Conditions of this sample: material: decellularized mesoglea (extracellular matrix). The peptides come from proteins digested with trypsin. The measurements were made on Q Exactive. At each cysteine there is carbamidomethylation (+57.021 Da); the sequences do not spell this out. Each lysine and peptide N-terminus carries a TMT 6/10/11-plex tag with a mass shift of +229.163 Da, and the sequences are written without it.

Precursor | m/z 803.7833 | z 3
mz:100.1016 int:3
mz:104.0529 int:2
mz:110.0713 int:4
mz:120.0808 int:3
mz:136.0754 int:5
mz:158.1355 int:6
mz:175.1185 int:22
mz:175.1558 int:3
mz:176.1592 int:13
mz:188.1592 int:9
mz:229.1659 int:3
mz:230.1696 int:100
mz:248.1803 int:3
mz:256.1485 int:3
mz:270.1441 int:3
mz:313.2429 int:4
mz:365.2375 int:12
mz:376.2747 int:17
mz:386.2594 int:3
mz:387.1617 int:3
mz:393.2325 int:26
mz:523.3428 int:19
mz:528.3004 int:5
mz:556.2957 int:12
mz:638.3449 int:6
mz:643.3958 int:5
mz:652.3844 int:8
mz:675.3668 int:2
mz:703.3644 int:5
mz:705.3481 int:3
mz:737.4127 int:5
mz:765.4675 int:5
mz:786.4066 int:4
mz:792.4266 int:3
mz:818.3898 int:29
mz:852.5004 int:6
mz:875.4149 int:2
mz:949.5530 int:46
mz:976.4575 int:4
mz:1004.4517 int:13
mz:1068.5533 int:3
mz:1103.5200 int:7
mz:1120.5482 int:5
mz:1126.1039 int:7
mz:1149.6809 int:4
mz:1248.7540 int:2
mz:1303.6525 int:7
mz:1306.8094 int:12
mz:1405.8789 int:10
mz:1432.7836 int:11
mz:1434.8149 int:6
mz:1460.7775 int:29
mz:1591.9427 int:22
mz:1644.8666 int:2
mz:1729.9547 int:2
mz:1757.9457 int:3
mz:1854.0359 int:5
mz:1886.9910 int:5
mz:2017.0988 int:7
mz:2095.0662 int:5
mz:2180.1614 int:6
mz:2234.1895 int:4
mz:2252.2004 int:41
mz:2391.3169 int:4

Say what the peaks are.
376.2747 -> y1+ +K, 523.3428 -> y2+ +F, 652.3844 -> y3+ +E, 765.4675 -> y4+ +L, 852.5004 -> y5+ +S, 949.5530 -> y6+ +P, 1306.8094 -> y7+ +K, 1405.8789 -> y8+ +V, 1591.9427 -> y10+ +GE, 1854.0359 -> y12+ +FD, 2017.0988 -> y13+ +Y, 393.2325 -> b1+ +Y, 556.2957 -> b2+ +Y, 703.3644 -> b3+ +F, 818.3898 -> b4+ +D, 875.4149 -> b5+ +G, 1004.4517 -> b6+ +E, 1103.5200 -> b7+ +V, 1460.7775 -> b8+ +K, 1644.8666 -> b10+ +PS, 1757.9457 -> b11+ +L, 1886.9910 -> b12+ +E, 365.2375 -> a1+, 528.3004 -> a2+, 675.3668 -> a3+, 976.4575 -> a6+, 1432.7836 -> a8+, 1729.9547 -> a11+, 643.3958 -> int GEVK, 120.0808 -> immonium F, 136.0754 -> immonium Y, 230.1696 -> cleaved tag

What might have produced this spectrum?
{"YYFDGEVKPSLEFK": 0.99}

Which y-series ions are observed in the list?
y1, y2, y3, y4, y5, y6, y7, y8, y10, y12 and y13.